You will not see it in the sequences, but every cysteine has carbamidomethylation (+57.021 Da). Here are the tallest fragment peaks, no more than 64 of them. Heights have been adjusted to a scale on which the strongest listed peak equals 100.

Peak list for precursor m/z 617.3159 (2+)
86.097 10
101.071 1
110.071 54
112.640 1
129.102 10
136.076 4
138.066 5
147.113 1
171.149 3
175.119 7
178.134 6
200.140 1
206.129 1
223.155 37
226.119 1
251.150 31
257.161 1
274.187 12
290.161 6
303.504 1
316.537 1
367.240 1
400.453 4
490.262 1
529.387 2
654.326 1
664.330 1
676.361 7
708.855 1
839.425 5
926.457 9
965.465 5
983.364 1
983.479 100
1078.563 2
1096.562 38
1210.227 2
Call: HLGSYSVSEVR (0.99)
Elemental formula: C53H84N16O18 | Mass error: +1.9 ppm | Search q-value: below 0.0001 | Organism: Schistosoma mansoni | Precursor neutral mass: 1232.617 Da
Ion assignments: y1 = 175.119, y2 = 274.187, y4 = 490.262, y6 = 676.361, y7 = 839.425, y8 = 926.457, y9 = 983.479, y10 = 1096.562, b2 = 251.150, y2-NH3 = 257.161, y9-H2O = 965.465, b3-H2O = 290.161, a2 = 223.155, Imm-L/I = 86.097, Imm-H = 110.071, Imm-Y = 136.076

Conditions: Material from Schistosoma mansoni was analysed. Conditions of this sample: material: esophageal fragment; time: adult, 45 days after mouse infection. Cleavage enzyme: trypsin.